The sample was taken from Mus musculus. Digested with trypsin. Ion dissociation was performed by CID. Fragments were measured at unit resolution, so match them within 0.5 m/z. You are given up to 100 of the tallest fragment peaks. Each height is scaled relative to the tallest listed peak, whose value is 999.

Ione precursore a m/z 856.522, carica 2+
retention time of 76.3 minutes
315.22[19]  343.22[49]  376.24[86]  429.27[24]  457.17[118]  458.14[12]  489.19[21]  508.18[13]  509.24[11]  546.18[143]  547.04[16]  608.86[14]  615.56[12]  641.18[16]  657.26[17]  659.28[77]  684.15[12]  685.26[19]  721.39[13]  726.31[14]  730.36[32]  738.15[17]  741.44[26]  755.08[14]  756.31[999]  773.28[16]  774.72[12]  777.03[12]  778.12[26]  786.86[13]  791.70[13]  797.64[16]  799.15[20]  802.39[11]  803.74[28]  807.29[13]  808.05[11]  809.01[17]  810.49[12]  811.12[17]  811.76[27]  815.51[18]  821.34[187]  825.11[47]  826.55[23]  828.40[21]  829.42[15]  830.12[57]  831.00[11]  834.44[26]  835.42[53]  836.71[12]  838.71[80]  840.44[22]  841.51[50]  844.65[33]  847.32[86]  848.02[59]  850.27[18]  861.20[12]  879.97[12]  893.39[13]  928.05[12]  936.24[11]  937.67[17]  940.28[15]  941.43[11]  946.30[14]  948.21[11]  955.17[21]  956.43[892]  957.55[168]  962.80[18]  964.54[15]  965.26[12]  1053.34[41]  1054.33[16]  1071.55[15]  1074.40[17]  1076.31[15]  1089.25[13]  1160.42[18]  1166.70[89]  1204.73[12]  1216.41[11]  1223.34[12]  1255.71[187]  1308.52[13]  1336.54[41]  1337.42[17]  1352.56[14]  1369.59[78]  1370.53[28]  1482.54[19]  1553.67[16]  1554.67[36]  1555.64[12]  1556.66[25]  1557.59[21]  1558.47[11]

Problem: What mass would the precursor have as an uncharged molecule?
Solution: 1711.029 Da, calculated as (m/z − 1.00728) × 2.

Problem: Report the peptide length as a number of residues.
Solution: A total of 12 residues.

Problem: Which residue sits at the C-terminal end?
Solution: That is lysine (K).

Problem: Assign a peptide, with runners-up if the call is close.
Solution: (tmt)-LNPSDPSLIGLK(tmt)
Match probability: 99%
Could also be: none in contention

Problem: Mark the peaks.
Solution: 376.24 [y1], 489.19 [y2], 546.18 [y3], 659.28 [y4], 956.43 [y7], 1255.71 [y10], 1369.59 [y11], 343.22 [b1], 457.17 [b2], 756.31 [b5], 1053.34 [b8], 1166.70 [b9], 1336.54 [b11], 841.51 [y6-18], 835.42 [b6-18], 429.27 [a2], 847.32 [parent-18^2], 458.14 [b2 M+1], 547.04 [y3 M+1], 957.55 [y7 M+1], 1054.33 [b8 M+1], 1337.42 [b11 M+1], 1370.53 [y11 M+1]

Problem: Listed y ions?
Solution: y1, y2, y3, y4, y7, y10 and y11.